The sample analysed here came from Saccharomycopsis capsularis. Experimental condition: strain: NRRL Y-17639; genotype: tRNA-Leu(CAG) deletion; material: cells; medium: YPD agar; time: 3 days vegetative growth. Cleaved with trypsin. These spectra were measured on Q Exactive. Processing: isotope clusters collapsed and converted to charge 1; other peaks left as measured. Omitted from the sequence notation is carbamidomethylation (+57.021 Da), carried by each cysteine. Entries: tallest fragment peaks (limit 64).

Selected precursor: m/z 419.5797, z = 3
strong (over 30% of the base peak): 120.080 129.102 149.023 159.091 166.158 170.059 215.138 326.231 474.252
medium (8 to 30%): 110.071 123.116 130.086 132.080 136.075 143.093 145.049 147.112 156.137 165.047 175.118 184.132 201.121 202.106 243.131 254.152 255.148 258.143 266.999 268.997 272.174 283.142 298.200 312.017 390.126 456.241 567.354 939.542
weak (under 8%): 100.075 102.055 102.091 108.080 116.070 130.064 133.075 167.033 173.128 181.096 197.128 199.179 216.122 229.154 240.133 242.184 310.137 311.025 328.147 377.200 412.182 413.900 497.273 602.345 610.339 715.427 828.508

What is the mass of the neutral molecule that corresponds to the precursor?
1255.717 Da. Working: subtract the proton mass 1.00728 from the m/z, then multiply by 3.

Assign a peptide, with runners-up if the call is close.
WIEILKPTEK (99%)

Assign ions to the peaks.
129.102 -> y1-H2O; 474.252 -> y4; 159.091 -> W immonium; 147.112 -> y1; 130.086 -> y1-NH3; 272.174 -> a2; 456.241 -> y4-H2O; 939.542 -> y8-H2O; 258.143 -> y2-H2O; 130.064 -> y2-NH3++; 377.200 -> y3; 102.055 -> E immonium; 413.900 -> parent-NH3+++; 602.345 -> y5; 715.427 -> y6; 828.508 -> y7

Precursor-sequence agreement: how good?
The m/z should be 419.5798 in theory, so the error is -0.3 ppm.

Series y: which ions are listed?
y1, y3, y4, y5, y6 and y7.

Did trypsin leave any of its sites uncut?
No missed sites.

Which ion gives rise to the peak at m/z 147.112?
Assignment for m/z 147.112: y1, i.e. the last residue (K), charge 1+.